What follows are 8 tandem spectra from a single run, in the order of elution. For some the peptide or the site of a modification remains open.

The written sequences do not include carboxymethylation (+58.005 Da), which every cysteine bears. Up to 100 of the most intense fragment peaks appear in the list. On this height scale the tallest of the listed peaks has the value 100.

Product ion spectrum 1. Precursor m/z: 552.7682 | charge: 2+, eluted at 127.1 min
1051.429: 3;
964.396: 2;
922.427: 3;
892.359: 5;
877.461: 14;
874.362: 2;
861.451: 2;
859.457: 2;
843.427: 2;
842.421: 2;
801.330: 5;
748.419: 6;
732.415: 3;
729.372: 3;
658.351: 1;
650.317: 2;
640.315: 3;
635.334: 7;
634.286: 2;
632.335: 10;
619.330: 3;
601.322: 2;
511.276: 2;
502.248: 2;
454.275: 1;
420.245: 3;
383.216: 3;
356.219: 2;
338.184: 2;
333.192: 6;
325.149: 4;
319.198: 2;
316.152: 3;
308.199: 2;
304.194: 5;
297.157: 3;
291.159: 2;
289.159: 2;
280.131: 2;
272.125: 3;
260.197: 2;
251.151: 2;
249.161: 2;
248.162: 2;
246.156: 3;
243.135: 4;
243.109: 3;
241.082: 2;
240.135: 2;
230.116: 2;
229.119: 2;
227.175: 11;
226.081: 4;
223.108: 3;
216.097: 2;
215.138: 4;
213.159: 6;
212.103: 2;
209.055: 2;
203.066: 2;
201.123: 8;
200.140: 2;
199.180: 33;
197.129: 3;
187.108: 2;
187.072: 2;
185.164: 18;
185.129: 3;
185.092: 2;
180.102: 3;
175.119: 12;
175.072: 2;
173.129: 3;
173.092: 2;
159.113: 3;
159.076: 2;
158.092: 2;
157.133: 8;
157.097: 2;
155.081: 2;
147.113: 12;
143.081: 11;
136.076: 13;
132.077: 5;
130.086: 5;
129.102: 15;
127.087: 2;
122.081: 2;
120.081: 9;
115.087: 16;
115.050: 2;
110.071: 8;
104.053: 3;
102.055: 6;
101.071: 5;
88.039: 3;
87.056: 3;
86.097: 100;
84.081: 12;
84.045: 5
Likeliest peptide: IVEEGEDWK (40%)
Explained peaks: [(84.045, "imm E-H2O"), (84.081, "imm K-NH3"), (86.097, "imm L/I"), (88.039, "imm D"), (102.055, "imm E"), (129.102, "y1-H2O"), (130.086, "y1-NH3"), (147.113, "y1"), (185.164, "a2"), (213.159, "b2"), (280.131, "y4-H2O^2+"), (333.192, "y2"), (634.286, "y5"), (874.362, "y7-H2O"), (892.359, "y7")]

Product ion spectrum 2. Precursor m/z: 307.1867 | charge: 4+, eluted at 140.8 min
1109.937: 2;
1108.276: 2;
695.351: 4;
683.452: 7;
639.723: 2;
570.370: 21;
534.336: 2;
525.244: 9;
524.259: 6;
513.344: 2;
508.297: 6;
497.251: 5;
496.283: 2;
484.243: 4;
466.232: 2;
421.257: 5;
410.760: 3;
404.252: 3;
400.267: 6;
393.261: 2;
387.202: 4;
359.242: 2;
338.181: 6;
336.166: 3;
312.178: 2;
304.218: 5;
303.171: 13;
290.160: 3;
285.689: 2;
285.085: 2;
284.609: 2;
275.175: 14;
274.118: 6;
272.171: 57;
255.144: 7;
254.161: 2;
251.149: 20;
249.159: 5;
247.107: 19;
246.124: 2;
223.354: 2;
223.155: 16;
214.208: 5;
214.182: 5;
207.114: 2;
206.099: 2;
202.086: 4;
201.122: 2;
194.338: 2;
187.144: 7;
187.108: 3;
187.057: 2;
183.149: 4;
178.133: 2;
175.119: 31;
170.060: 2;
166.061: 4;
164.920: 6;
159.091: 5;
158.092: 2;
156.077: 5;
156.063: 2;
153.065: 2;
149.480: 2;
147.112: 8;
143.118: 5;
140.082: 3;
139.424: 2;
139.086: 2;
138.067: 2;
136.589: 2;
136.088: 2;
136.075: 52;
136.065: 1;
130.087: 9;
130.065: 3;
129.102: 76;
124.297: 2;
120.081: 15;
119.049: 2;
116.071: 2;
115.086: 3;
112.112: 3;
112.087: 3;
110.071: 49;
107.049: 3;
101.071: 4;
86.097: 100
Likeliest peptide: QYLHIGLKPR as its M+1 isotope (99%)
Molecular formula: C57H93N17O13; Backbone bonds with an ion: 7 of 9; Order taken from the database: Q1-L3
Explained peaks: [(86.097, "imm L/I"), (101.071, "a1"), (110.071, "imm H"), (112.087, "imm R-NH3"), (136.075, "imm Y"), (136.589, "y2^2+"), (158.092, "y1-NH3"), (175.119, "y1"), (223.155, "LH-CO internal"), (251.149, "LH internal"), (254.161, "y2-H2O"), (255.144, "y2-NH3"), (272.171, "y2"), (274.118, "b2-H2O"), (285.689, "y5^2+"), (387.202, "b3-H2O"), (400.267, "y3"), (410.760, "y7^2+"), (421.257, "LHIG internal"), (513.344, "y4"), (524.259, "b4-H2O"), (525.244, "b4-NH3"), (570.370, "y5"), (683.452, "y6"), (695.351, "b6-NH3")]

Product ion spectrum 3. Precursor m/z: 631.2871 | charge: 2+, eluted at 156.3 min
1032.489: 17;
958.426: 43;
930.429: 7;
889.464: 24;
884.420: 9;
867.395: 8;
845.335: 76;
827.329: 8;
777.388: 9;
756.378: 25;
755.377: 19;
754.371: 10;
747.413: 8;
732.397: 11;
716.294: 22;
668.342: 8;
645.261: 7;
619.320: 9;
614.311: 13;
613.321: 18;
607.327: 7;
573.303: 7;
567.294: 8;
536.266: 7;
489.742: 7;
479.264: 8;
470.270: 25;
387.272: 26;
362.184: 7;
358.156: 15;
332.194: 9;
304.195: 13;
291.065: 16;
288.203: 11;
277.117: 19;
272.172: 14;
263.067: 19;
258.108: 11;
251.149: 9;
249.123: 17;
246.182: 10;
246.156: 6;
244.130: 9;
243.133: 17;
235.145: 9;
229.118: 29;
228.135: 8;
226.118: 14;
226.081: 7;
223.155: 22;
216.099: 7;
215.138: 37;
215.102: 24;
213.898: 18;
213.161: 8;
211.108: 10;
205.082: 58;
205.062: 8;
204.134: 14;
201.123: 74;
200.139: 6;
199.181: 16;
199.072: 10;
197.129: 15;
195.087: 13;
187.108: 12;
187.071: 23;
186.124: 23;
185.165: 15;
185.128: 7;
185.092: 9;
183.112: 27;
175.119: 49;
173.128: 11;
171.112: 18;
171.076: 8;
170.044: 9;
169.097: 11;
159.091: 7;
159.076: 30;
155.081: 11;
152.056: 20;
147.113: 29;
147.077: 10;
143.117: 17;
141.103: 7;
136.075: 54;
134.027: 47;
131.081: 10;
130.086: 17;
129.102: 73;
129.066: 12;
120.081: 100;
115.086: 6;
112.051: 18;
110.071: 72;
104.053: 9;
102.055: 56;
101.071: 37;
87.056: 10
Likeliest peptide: GHYTEGAELVDA (99%)
Molecular formula: C54H80N14O21; Backbone bonds with an ion: 6 of 11; Order taken from the database: G1-H2, Y3-G6, D11-A12
Explained peaks: [(102.055, "imm E"), (110.071, "imm H"), (136.075, "imm Y"), (187.071, "y2-H2O"), (195.087, "b2"), (205.082, "y2"), (258.108, "EGA internal"), (645.261, "b6"), (716.294, "b7"), (827.329, "b8-H2O"), (845.335, "b8"), (930.429, "a9"), (958.426, "b9")]

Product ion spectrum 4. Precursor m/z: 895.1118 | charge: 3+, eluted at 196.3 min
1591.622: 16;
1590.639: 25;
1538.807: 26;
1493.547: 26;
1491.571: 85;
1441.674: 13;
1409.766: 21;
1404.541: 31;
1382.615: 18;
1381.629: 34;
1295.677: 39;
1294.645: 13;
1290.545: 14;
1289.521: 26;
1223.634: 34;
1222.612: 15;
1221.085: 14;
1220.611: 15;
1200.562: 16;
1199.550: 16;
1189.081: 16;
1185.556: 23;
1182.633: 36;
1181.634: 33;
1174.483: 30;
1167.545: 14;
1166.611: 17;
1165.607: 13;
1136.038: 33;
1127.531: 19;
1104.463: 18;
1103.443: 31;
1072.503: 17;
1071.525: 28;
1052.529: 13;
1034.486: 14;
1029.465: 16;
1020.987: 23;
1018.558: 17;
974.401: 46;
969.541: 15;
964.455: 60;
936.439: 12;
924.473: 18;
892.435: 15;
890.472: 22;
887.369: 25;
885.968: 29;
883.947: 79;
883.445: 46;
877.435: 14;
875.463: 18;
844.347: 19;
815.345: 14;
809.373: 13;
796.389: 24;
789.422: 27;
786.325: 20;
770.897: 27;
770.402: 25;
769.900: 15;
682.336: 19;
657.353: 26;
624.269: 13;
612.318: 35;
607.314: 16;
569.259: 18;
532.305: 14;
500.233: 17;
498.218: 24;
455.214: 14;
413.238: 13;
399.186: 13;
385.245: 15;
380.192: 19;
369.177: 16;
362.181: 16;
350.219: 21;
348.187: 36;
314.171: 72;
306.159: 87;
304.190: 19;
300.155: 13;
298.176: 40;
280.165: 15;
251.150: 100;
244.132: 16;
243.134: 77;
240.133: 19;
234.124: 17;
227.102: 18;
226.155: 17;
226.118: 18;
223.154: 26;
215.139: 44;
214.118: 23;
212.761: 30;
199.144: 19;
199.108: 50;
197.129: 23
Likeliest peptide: LEAVETLGSTSTICSDKTGTLTQNR (99%)
Molecular formula: C109H187N31O45S; Backbone bonds with an ion: 12 of 24; Order taken from the database: L1-E2, G8-S9, T10-I13, S15-D16, G19-R25
Explained peaks: [(215.139, "a2"), (243.134, "b2"), (300.155, "EAV internal"), (314.171, "b3"), (385.245, "a4"), (413.238, "b4"), (789.422, "y7"), (890.472, "y8"), (892.435, "y16^2+"), (964.455, "y18^2+"), (1018.558, "y9"), (1020.987, "y19^2+"), (1071.525, "y20^2+"), (1127.531, "y21-NH3^2+"), (1136.038, "y21^2+"), (1185.556, "y22^2+"), (1189.081, "b23-H2O^2+"), (1220.611, "y11"), (1221.085, "y23^2+"), (1381.629, "y12")]

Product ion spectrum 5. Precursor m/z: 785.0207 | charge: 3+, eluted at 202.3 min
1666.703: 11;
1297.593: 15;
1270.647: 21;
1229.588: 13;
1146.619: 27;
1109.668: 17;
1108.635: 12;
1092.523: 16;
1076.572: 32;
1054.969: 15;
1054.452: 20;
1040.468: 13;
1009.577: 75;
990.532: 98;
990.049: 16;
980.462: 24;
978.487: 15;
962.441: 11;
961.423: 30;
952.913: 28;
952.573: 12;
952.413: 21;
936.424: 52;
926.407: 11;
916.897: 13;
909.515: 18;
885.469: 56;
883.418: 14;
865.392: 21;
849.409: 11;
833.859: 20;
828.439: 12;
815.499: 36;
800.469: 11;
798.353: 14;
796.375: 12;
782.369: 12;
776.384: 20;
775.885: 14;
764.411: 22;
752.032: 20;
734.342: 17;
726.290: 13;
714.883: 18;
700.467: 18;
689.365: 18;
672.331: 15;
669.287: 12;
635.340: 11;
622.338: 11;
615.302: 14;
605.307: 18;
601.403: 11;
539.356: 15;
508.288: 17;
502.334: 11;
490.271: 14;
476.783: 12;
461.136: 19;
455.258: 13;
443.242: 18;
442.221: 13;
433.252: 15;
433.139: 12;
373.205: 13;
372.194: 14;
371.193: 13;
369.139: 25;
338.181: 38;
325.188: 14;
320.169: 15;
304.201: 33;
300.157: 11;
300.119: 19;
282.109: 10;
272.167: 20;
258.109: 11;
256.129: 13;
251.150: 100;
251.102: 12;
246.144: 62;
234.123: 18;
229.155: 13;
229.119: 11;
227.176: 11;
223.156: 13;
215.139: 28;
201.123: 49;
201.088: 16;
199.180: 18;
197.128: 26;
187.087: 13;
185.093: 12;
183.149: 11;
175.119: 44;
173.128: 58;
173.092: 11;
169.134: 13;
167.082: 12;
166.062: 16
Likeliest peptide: LHSLGPEDEGVYHCAPSAWVQ (90%)
Molecular formula: C104H149N27O34S; Backbone bonds with an ion: 9 of 20; Source protein: Immunoglobulin superfamily member 8 (IGSF8, A0A5F4WKF3); Location: 607-627; Order taken from the database: L1-H2, L4-G5, P6-D8, E9-Y12, H13-C14, P16-A18, V20-Q21
Explained peaks: [(223.156, "a2"), (229.119, "y2-NH3"), (246.144, "y2"), (251.150, "b2"), (256.129, "APS internal"), (320.169, "b3-H2O"), (338.181, "b3"), (433.252, "b4-H2O"), (490.271, "b5-H2O"), (508.288, "b5"), (798.353, "b14^2+"), (833.859, "b15^2+"), (849.409, "b8"), (916.897, "b17-H2O^2+"), (952.413, "b18-H2O^2+"), (952.913, "b18-H2O^2+ 13C"), (961.423, "b18^2+"), (1054.452, "b19^2+"), (1297.593, "b12"), (1666.703, "b15")]

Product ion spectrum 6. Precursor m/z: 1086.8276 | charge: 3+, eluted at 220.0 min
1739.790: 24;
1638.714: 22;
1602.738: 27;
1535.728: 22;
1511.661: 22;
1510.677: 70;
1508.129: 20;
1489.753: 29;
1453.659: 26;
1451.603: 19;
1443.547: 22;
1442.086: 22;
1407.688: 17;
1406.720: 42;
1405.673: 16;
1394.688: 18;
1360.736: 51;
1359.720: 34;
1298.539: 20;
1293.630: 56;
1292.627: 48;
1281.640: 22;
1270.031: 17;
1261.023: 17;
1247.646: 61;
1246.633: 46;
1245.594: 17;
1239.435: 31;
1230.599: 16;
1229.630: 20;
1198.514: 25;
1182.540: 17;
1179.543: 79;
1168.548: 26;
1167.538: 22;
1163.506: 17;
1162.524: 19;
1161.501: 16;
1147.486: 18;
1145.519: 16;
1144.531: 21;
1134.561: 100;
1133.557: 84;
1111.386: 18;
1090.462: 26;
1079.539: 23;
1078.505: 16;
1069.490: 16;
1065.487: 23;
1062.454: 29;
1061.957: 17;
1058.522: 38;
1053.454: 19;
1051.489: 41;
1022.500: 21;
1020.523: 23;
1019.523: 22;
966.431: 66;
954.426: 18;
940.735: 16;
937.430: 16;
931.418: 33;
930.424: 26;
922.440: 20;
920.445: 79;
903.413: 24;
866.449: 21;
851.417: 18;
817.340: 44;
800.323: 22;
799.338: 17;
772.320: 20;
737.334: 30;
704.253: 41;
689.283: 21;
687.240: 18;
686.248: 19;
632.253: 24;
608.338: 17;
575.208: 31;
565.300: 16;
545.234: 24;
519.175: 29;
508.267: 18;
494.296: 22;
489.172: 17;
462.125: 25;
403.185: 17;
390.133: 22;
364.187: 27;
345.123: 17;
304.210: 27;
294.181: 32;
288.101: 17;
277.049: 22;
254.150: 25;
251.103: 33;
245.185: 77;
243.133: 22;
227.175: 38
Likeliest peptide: KESESCDCLQGFQLTHSLGGGTGSGM(+15.99)GTLLI (90%)
Molecular formula: C134H216N36O52S3; Backbone bonds with an ion: 10 of 30; Order taken from the database: K1-L9, G11-F12, Q13-L18, T22-S24, M26-L29
Explained peaks: [(227.175, "y2-H2O"), (245.185, "y2"), (704.253, "b6-H2O"), (1022.500, "y11"), (1053.454, "b18-NH3^2+"), (1061.957, "b18^2+"), (1062.454, "b18^2+ 13C"), (1065.487, "p-CH4SO^3+"), (1079.539, "y12"), (1090.462, "b19^2+"), (1111.386, "b9"), (1147.486, "b21^2+"), (1239.435, "b10"), (1261.023, "b24-H2O^2+"), (1270.031, "b24^2+"), (1298.539, "b25^2+"), (1442.086, "b28-H2O^2+"), (1443.547, "b12")]

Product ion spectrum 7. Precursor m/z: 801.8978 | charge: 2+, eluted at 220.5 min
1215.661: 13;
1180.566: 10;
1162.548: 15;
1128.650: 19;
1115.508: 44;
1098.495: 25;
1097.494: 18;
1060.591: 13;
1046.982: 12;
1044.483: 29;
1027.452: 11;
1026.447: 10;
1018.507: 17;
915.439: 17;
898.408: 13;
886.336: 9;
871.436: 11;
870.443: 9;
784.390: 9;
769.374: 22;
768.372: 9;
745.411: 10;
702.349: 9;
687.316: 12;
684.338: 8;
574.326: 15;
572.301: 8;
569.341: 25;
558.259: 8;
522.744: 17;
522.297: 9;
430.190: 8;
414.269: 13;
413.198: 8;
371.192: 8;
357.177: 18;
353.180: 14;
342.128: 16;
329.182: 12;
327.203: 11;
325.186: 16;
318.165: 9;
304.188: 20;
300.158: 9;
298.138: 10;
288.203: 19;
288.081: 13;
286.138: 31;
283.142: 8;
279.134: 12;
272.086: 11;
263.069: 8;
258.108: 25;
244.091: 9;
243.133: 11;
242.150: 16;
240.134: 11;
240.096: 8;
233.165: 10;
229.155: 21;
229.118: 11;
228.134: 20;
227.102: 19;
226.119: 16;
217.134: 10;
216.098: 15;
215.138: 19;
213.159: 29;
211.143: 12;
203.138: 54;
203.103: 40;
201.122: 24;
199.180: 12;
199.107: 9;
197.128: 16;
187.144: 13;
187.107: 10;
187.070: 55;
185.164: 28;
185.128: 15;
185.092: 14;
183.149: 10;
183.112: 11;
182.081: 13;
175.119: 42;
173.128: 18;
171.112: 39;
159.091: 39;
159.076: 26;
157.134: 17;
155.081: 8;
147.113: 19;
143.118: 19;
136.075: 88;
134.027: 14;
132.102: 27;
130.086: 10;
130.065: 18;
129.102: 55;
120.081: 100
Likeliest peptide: VLNTGSDVEEAVADAL (99%)
Molecular formula: C67H111N17O28; Backbone bonds with an ion: 9 of 15; Order taken from the database: V1-L2, T4-S6, D7-E9, V12-A13
Explained peaks: [(132.102, "y1"), (185.128, "y2-H2O"), (185.164, "a2"), (203.138, "y2"), (213.159, "b2"), (300.158, "y3-H2O"), (318.165, "y3"), (327.203, "b3"), (371.192, "y4-H2O"), (572.301, "b6"), (769.374, "b8-NH3"), (898.408, "b9-NH3"), (915.439, "b9"), (1027.452, "b10-NH3"), (1044.483, "b10"), (1098.495, "b11-NH3"), (1115.508, "b11")]

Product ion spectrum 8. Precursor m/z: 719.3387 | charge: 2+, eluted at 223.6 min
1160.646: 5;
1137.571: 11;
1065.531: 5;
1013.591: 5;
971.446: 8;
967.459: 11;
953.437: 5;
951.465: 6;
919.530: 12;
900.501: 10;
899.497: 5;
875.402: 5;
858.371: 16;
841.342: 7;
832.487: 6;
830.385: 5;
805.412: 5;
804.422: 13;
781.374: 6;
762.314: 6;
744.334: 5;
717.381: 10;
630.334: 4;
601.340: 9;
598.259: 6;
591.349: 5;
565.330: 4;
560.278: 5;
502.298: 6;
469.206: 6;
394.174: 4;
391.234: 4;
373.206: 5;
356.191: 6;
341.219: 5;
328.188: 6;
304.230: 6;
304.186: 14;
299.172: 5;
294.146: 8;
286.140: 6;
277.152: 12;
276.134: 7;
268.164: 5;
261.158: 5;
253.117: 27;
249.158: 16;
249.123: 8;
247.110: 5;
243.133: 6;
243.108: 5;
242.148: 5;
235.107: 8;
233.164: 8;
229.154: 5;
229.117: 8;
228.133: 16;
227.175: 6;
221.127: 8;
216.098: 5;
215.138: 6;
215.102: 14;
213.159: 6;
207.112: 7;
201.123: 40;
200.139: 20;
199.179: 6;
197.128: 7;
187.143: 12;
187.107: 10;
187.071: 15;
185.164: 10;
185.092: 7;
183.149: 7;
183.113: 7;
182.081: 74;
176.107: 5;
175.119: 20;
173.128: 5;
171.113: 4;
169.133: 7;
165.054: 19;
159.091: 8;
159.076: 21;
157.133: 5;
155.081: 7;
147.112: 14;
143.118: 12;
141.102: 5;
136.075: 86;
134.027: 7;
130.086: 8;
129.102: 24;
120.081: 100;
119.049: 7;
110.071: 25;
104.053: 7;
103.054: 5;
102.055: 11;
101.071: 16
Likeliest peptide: FTYGFQNIVDAY (99%)
Molecular formula: C69H92N14O20; Backbone bonds with an ion: 7 of 11; Source protein: V-type proton ATPase subunit a (ATP6V0A1, F6PPI0); Location: 377-388; Order taken from the database: F1-T2, Y3-G4, F5-Q6, V9-D10
Explained peaks: [(101.071, "imm Q"), (120.081, "imm F"), (136.075, "imm Y"), (182.081, "y1"), (221.127, "a2"), (235.107, "y2-H2O"), (249.123, "b2"), (253.117, "y2"), (286.140, "VDA internal"), (328.188, "IVD internal"), (356.191, "QNI internal"), (394.174, "b3-H2O"), (469.206, "b4"), (598.259, "b5-H2O"), (744.334, "b6"), (830.385, "a7"), (841.342, "b7-NH3"), (858.371, "b7"), (951.465, "y8-H2O"), (953.437, "b8-H2O"), (971.446, "b8")]

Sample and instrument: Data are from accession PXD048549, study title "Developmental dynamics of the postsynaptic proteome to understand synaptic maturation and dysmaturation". Organisms in this study: Callithrix jacchus and Mus musculus. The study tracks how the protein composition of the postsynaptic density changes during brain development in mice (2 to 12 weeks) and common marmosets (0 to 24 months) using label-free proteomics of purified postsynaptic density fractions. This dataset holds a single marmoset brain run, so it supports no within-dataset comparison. Postsynaptic density purified by differential and sucrose gradient centrifugation; reduction, carboxymethylation, desalting, trypsin digestion; nano-LC C18 250 min gradient on Q Exactive HF-X, positive mode, top-10 data-dependent acquisition, label-free quantification. Sample details: health: normal; time: adult; extract: postsynaptic density fraction. The enzyme used for digestion was trypsin. Fragmentation by HCD; spectra measured on Q Exactive HF-X.